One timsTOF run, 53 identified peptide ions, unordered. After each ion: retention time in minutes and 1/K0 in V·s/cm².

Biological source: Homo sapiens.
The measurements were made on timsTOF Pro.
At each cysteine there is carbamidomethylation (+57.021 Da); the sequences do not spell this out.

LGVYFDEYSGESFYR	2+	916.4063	74.1	1.150
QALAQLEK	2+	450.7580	27.8	0.826
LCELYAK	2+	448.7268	28.7	0.837
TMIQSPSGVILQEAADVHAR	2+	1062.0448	66.1	1.283
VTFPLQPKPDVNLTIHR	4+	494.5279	60.9	0.840
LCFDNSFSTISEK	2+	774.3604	60.5	1.043
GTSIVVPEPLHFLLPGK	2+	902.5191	89.8	1.175
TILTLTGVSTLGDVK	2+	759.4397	75.6	1.114
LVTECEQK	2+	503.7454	15.3	0.834
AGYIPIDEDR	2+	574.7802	44.1	0.900
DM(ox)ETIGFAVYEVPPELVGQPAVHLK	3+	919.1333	90.0	1.016
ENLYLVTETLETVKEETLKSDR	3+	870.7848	85.8	1.024
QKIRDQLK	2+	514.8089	10.1	0.863
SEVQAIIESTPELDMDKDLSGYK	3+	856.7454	78.6	0.987
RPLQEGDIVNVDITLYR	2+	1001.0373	69.4	1.178
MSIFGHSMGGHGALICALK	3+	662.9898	62.5	0.935
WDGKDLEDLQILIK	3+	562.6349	82.1	0.840
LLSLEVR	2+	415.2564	32.8	0.777
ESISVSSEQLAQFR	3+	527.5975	58.6	0.878
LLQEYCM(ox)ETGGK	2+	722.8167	34.1	0.984
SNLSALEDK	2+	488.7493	21.8	0.832
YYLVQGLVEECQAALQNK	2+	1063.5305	80.3	1.223
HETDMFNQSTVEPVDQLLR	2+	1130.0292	71.9	1.267
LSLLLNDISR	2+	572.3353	68.8	0.901
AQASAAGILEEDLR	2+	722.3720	59.9	0.995
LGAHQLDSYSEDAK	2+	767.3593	31.4	1.026
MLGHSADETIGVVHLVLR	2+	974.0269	67.3	1.214
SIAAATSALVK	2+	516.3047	43.4	0.865
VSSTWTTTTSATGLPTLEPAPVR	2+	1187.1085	72.8	1.291
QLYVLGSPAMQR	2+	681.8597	55.3	0.980
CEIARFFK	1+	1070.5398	63.2	1.211
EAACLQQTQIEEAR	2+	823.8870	37.3	1.059
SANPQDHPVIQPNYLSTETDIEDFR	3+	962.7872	70.2	1.045
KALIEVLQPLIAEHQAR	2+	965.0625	68.0	1.181
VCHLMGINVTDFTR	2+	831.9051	63.4	1.079
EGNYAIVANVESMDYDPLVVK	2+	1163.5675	88.4	1.270
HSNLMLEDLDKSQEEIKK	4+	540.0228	43.4	0.808
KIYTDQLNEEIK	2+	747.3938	39.5	1.036
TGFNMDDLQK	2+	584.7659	46.6	0.914
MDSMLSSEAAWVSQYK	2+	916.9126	75.6	1.141
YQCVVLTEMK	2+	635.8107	49.1	0.944
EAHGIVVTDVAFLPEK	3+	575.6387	66.8	0.827
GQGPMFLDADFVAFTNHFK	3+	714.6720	93.7	0.962
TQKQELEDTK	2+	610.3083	1.2	0.907
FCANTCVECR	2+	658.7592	29.1	0.951
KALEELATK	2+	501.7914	22.5	0.830
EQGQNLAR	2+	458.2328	4.1	0.828
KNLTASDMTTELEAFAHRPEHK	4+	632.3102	55.0	0.890
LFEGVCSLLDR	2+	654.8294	76.1	0.964
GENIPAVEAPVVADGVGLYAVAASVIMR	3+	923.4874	110.6	1.158
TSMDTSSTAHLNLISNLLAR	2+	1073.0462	78.1	1.257
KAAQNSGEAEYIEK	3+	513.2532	20.0	0.812
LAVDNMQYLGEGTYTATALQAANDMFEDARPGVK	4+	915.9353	97.4	1.122